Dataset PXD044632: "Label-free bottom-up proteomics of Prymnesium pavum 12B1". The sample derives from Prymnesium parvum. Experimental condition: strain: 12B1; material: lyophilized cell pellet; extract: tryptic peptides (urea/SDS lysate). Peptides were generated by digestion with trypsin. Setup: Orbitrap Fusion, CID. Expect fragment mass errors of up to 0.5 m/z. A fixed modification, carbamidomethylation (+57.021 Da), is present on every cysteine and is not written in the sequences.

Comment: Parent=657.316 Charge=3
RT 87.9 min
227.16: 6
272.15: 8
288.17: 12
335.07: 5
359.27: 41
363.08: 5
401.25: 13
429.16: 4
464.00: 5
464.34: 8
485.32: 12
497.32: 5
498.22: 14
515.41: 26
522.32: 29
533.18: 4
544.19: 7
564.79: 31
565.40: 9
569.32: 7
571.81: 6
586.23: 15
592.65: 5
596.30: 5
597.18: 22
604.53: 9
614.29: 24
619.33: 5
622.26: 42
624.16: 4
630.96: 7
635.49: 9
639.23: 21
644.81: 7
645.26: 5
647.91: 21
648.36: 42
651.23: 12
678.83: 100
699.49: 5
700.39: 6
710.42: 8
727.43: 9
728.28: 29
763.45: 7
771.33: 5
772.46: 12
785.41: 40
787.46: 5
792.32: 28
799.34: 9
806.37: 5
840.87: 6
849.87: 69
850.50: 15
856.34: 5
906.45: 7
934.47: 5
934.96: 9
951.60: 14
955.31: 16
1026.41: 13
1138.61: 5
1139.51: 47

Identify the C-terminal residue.
The residue is arginine (R).

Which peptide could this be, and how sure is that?
TGLENVITCRPEDFYR 99%

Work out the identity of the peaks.
y3 485.32, y8(2+) 571.81, y9(2+) 622.26, y10(2+) 678.83, y11(2+) 728.28, y12(2+) 785.41, y13(2+) 849.87, y14(2+) 906.45, y15(2+) 934.96, b3 272.15, b4 401.25, b5 515.41, b6 614.29, b7 727.43, b5-18 497.32, b5-17 498.22, b6-18 596.30, b6-17 597.18, b7-17 710.42, a7 699.49

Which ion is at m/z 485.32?
Ion: y3. m/z: 485.32. Corresponds to the last 3 residues (FYR), charge 1+.

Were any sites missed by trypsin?
No.